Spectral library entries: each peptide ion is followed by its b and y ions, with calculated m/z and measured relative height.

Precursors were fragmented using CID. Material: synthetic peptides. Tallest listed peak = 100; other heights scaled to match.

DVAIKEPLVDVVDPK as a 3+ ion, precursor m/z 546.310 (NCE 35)
215.103 10 b2
244.166 10 y2
286.140 4 b3
336.682 2 y6(2+)
359.193 3 y3
377.211 1 b7(2+)
386.216 6 y7(2+)
399.224 5 b4
433.753 4 b8(2+)
458.261 12 y4
483.287 16 b9(2+)
491.284 2 y9(2+)
527.319 2 b5
557.329 5 y5
590.335 11 b11(2+)
619.853 7 y11(2+)
639.869 9 b12(2+)
656.361 1 b6
672.356 21 y6
676.395 8 y12(2+)
697.382 12 b13(2+)
711.914 100 y13(2+)
753.414 2 b7
771.425 6 y7
866.498 11 b8
965.567 3 b9
1080.594 1 b10
1179.662 3 b11

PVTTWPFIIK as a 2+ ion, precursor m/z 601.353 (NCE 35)
197.128 14 b2
260.197 3 y2
298.176 8 b3
373.281 2 y3
399.224 8 b4
503.292 2 y8(2+)
520.349 2 y4
585.303 10 b5
617.402 30 y5
803.481 27 y6
829.424 2 b7
904.529 23 y7
942.508 5 b8
1005.577 100 y8
1055.592 5 b9
1104.645 5 y9

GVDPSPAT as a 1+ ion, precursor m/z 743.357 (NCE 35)
288.155 35 y3
369.177 2 b4
375.187 3 y4
456.209 24 b5
472.240 100 y5
553.262 2 b6
587.267 43 y6
624.299 68 b7

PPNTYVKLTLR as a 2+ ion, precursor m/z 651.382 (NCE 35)
288.203 2 y2
309.156 4 b3
315.719 4 y5(2+)
389.251 5 y3
410.203 4 b4
446.784 5 y7(2+)
497.308 4 y8(2+)
502.335 11 y4
554.330 18 y9(2+)
573.267 5 b5
602.856 100 y10(2+)
630.430 23 y5
672.335 5 b6
729.498 21 y6
800.430 5 b7
892.561 14 y7
993.609 12 y8
1107.652 9 y9
1127.646 4 b10
1204.705 7 y10

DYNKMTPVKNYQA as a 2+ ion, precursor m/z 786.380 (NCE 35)
279.098 5 b2
381.177 3 y3
393.140 4 b3
410.222 2 y7(2+)
475.226 6 b8(2+)
495.220 3 y4
521.235 12 b4
539.273 2 b9(2+)
590.313 10 y10(2+)
596.295 3 b10(2+)
623.315 31 y5
647.335 15 y11(2+)
652.276 28 b5
677.827 11 b11(2+)
722.383 6 y6
728.866 55 y12(2+)
741.856 65 b12(2+)
753.324 82 b6
819.436 100 y7
850.376 1 b7
920.484 52 y8
949.445 24 b8
1051.524 39 y9
1077.540 20 b9
1179.619 6 y10
1191.583 5 b10
1354.646 21 b11

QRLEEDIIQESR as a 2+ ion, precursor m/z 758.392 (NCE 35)
262.151 28 y2
285.167 5 b2
373.214 2 y6(2+)
391.194 4 y3
398.251 3 b3
442.727 1 b7(2+)
499.269 5 b8(2+)
519.252 12 y4
527.294 17 b4
559.770 1 y9(2+)
563.299 3 b9(2+)
627.820 4 b10(2+)
632.336 16 y5
656.336 22 b5
671.336 3 b11(2+)
694.362 16 y11(2+)
745.420 100 y6
771.363 70 b6
860.447 33 y7
884.447 15 b7
989.490 41 y8
997.531 18 b8
1118.532 10 y9
1125.590 11 b9
1231.616 32 y10
1254.632 40 b10
1341.664 10 b11
1387.718 6 y11

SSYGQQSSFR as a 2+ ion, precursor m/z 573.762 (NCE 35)
175.071 7 b2
322.187 15 y2
338.135 5 b3
376.688 10 y6(2+)
395.156 7 b4
409.219 27 y3
496.251 66 y4
523.215 12 b5
530.246 10 y9(2+)
624.310 66 y5
651.273 15 b6
738.305 7 b7
752.369 27 y6
809.390 100 y7
825.337 5 b8
972.406 29 b9

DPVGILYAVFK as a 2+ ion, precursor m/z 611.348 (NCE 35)
213.087 10 b2
294.181 25 y2
312.155 32 b3
314.179 1 y5(2+)
369.177 32 b4
370.721 1 y6(2+)
393.250 21 y3
427.263 1 y7(2+)
455.773 2 y8(2+)
464.287 28 y4
482.261 61 b5
505.308 21 y9(2+)
553.834 11 y10(2+)
595.345 57 b6
627.350 61 y5
740.434 95 y6
758.408 15 b7
829.445 16 b8
853.518 22 y7
910.540 100 y8
928.514 21 b9
1009.608 12 y9
1075.582 11 b10

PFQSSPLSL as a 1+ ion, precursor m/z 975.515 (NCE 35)
332.218 3 y3
373.187 78 b3
429.271 68 y4
460.219 18 b4
516.303 22 y5
547.251 78 b5
603.335 8 y6
644.304 13 b6
731.393 20 y7
757.388 45 b7
844.420 100 b8
878.462 8 y8

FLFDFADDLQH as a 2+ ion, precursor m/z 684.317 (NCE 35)
261.160 20 b2
284.135 3 y2
397.219 2 y3
408.228 9 b3
423.193 3 y7(2+)
480.707 10 y8(2+)
512.246 24 y4
523.255 33 b4
554.241 30 y9(2+)
610.783 11 y10(2+)
627.273 58 y5
670.324 34 b5
698.310 56 y6
741.361 16 b6
845.379 30 y7
856.388 15 b7
960.406 70 y8
971.415 8 b8
1084.499 9 b9
1107.474 100 y9
1212.557 7 b10
1220.558 2 y10

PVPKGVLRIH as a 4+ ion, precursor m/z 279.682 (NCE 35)
156.077 7 y1
197.128 15 b2
211.642 11 b4(2+)
213.135 1 y3(2+)
232.150 5 y6(3+)
269.161 19 y2
283.189 2 b8(3+)
294.181 2 b3
307.199 100 y8(3+)
319.211 5 y5(2+)
320.883 3 b9(3+)
340.222 28 y9(3+)
347.722 49 y6(2+)
411.769 9 y7(2+)
424.279 1 b8(2+)
425.262 3 y3
460.295 9 y8(2+)
538.346 3 y4

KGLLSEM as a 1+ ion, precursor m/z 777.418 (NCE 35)
279.101 3 y2
299.208 16 b3
366.133 8 y3
412.292 59 b4
479.217 14 y4
499.324 34 b5
592.301 16 y5
628.366 100 b6
649.323 20 y6

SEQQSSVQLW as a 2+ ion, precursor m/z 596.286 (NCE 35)
205.097 100 y1
217.082 8 b2
318.181 38 y2
446.240 62 y3
473.199 69 b4
545.308 62 y4
560.231 62 b5
632.340 62 y5
647.263 38 b6
719.372 38 y6
746.332 46 b7
847.431 8 y7
874.390 38 b8
987.474 100 b9